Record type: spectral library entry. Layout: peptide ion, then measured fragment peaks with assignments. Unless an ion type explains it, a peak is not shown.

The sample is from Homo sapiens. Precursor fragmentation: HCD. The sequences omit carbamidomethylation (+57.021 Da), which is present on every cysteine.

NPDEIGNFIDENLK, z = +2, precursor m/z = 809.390
147.113 [17.6] [y(1)]
195.076 [14.5] [b(2)-NH3]
201.123 [33.0] [int. ID-CO]
212.103 [32.3] [b(2)]
213.087 [18.2] [int. PD]
229.118 [21.0] [int. ID]
310.104 [18.3] [b(3)-NH3]
342.130 [26.5] [int. PDE]
439.146 [29.5] [b(4)-NH3]
456.169 [55.7] [b(4)]
503.284 [20.3] [y(4)]
618.310 [29.8] [y(5)]
731.405 [26.9] [y(6)]
752.374 [16.1] [y(13)^2]
878.457 [20.0] [y(7)]
992.507 [13.5] [y(8)]
1049.529 [100.0] [y(9)]
1162.615 [37.6] [y(10)]
1291.652 [20.6] [y(11)]
1389.663 [13.8] [y(12)-NH3]
1406.673 [13.7] [y(12)]
Est. probability: 99%

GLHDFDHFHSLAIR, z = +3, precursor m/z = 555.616
110.072 [100.0] [immonium H]
120.081 [15.0] [immonium F]
143.118 [28.1] [a(2)]
175.119 [22.4] [y(1)]
253.092 [12.9] [int. HD]
257.140 [11.7] [int. HF-CO]
285.134 [12.1] [int. HF]
290.160 [28.0] [b(3)-H2O]
308.172 [10.9] [b(3)]
339.705 [12.6] [y(6)-H2O^2]
348.711 [45.4] [y(6)^2]
400.162 [11.8] [int. HDF]
411.678 [11.0] [b(7)^2]
422.248 [14.3] [y(7)^2]
472.323 [23.5] [y(4)]
490.776 [43.6] [y(8)^2]
498.914 [65.9] [y(12)^3]
499.249 [95.5] [y(12)^3 isotope]
515.187 [13.1] [int. HDFD]
549.945 [8.8] [parent-NH3^3]
559.356 [91.4] [y(5)]
621.826 [10.1] [y(10)^2]
622.326 [13.0] [y(10)^2 isotope]
670.336 [13.3] [y(11)-H2O^2]
679.334 [55.9] [y(11)^2]
685.292 [9.8] [b(6)]
696.415 [86.7] [y(6)]
738.854 [8.8] [y(12)-H2O^2]
747.863 [36.0] [y(12)^2]
748.364 [38.3] [y(12)^2 isotope]
822.347 [13.9] [b(7)]
843.474 [22.6] [y(7)]
Est. probability: 99%

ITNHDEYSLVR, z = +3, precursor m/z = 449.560
110.072 [35.5] [immonium H]
136.076 [100.0] [immonium Y]
175.119 [52.3] [y(1)]
252.110 [7.4] [int. NH]
274.187 [10.9] [y(2)]
387.269 [8.7] [y(3)]
474.303 [43.6] [y(4)]
509.752 [54.8] [y(8)^2]
566.774 [7.9] [y(9)^2]
608.778 [8.6] [y(10)-NH3^2]
609.282 [8.7] [y(10)-NH3^2 isotope]
609.788 [10.5] [y(10)-NH3^2 2nd isotope]
617.298 [29.0] [y(10)^2]
637.363 [21.2] [y(5)]
710.308 [9.2] [b(6)]
766.414 [20.4] [y(6)]
881.438 [37.4] [y(7)]
Est. probability: 99%

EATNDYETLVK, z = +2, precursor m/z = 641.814
129.103 [37.1] [y(1)-H2O]
130.086 [47.2] [y(1)-NH3]
136.076 [74.9] [immonium Y]
147.113 [93.4] [y(1)]
173.092 [72.3] [a(2)]
183.077 [40.5] [b(2)-H2O]
201.087 [38.7] [b(2)]
216.098 [32.5] [int. TN]
246.181 [59.5] [y(2)]
284.124 [32.2] [b(3)-H2O]
331.125 [23.9] [int. TND]
359.265 [20.8] [y(3)]
460.312 [74.9] [y(4)]
513.193 [42.1] [b(5)-H2O]
589.356 [68.5] [y(5)]
752.418 [97.6] [y(6)]
867.447 [100.0] [y(7)]
981.491 [66.2] [y(8)]
1082.536 [62.1] [y(9)]
Est. probability: 99%

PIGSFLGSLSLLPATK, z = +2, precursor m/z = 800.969
169.097 [24.4] [int. PA]
183.149 [100.0] [a(2)]
199.180 [19.4] [int. LL-CO]
201.123 [19.3] [int. SL]
211.144 [33.8] [b(2)]
227.175 [11.6] [int. LL]
230.149 [12.9] [y(2)-H2O]
248.160 [38.8] [y(2)]
268.166 [31.3] [b(3)]
270.144 [21.9] [int. PAT]
319.199 [12.2] [y(3)]
337.187 [15.5] [b(4)-H2O]
355.197 [15.2] [b(4)]
398.239 [12.0] [y(4)-H2O]
416.250 [99.6] [y(4)]
484.258 [11.8] [b(5)-H2O]
529.334 [15.4] [y(5)]
986.594 [16.6] [y(10)]
Est. probability: 99%

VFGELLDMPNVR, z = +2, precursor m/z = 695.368
120.081 [74.1] [immonium F]
175.120 [16.3] [y(1)]
219.150 [84.4] [a(2)]
243.134 [9.2] [int. EL]
247.145 [16.1] [b(2)]
300.155 [29.3] [int. GEL]
304.166 [17.6] [b(3)]
334.141 [30.3] [int. FGE]
433.209 [13.8] [b(4)]
447.224 [9.4] [int. FGEL]
485.283 [52.4] [y(4)]
616.325 [99.6] [y(5)]
731.351 [94.9] [y(6)]
844.437 [100.0] [y(7)]
957.519 [56.6] [y(8)]
1086.566 [10.8] [y(9)]
1143.592 [98.1] [y(10)]
Est. probability: 99%